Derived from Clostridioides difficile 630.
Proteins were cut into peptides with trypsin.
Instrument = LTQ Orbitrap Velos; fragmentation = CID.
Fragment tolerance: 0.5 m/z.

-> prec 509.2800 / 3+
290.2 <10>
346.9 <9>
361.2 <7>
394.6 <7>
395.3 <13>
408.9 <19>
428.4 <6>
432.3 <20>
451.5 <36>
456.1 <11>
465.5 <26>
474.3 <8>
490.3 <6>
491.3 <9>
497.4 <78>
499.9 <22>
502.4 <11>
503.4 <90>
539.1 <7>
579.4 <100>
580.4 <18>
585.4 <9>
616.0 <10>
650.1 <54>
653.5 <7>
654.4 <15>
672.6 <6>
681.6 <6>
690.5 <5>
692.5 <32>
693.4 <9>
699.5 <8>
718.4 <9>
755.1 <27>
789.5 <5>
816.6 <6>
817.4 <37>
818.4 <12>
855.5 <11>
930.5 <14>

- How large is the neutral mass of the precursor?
  Applying (m/z − 1.00728) × 3 yields 1524.818 Da.

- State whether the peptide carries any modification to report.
  No, nothing to report.

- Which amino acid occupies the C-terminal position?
  Lysine, K.

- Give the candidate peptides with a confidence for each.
  QVGKEEYIFATIK
Confidence: 0.99

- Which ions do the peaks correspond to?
  361.2 -> y3 | 432.3 -> y4 | 579.4 -> y5 | 290.2 -> y5++ | 692.5 -> y6 | 346.9 -> y6++ | 855.5 -> y7 | 428.4 -> y7++ | 650.1 -> y11++ | 699.5 -> y12++ | 474.3 -> b8++ | 395.3 -> b4-H2O | 653.5 -> b6-H2O | 816.6 -> b7-H2O | 465.5 -> b8-H2O++ | 681.6 -> b12-H2O++ | 503.4 -> precursor-H2O+++ | 580.4 -> y5 isotope | 693.4 -> y6 isotope

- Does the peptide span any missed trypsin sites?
  1 left uncut: after K4.

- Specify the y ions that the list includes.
  y3, y4, y5, y6, y7, y11 and y12.